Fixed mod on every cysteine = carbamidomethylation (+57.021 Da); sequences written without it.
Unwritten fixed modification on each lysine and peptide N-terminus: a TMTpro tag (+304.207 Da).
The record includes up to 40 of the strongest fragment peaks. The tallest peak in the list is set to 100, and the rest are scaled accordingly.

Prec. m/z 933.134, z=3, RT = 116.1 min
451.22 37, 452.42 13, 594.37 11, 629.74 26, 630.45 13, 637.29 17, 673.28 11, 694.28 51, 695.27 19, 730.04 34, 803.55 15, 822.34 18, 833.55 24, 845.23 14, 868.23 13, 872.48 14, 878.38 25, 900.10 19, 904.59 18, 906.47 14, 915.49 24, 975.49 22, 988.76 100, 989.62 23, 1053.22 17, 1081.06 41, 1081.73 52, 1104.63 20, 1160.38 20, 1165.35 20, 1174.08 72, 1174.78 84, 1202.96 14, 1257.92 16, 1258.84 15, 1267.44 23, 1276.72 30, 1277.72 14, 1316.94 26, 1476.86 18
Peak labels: y4 (451.22), y5 (637.29), y6 (694.28), y7 (822.34), b5 (833.55), b6 (904.59), b7 (975.49), b8 (1104.63), b10 (1276.72), b12 (1476.86), b13^2 (803.55), b14^2 (868.23), b16^2 (988.76), b18^2 (1081.06), b19^2 (1174.08), b20^2 (1202.96), b21^2 (1267.44), b22^2 (1316.94), b11-H2O^2 (673.28), b12-H2O^2 (730.04), b19-H2O^2 (1165.35), y6 M+1 (695.27), b10 M+1 (1277.72)
Candidate: STNLLAAETASLEEQLQGWGEVM[Oxidation]
Match confidence: 90%
Close rivals: nothing close
Mods: oxidation on M23
Monoisotopic mass: 2796.3812 Da
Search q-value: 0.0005
Protein match: ADP-ribosylation factor-like protein 6-interacting protein 1 (ARL6IP1, Q15041)
Protein's organism: Homo sapiens
Observed mass: 2796.380 Da

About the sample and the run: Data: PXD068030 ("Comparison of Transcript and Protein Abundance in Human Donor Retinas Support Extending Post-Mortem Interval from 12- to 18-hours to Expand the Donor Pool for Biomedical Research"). The sample was taken from Homo sapiens. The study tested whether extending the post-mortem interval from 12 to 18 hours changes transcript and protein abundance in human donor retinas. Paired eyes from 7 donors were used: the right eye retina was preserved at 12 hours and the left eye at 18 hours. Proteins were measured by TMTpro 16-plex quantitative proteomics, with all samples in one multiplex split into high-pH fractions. Enzymatic digestion was performed using trypsin. Data were collected with CID fragmentation on Orbitrap Eclipse. Fragment tolerance: 0.5 m/z.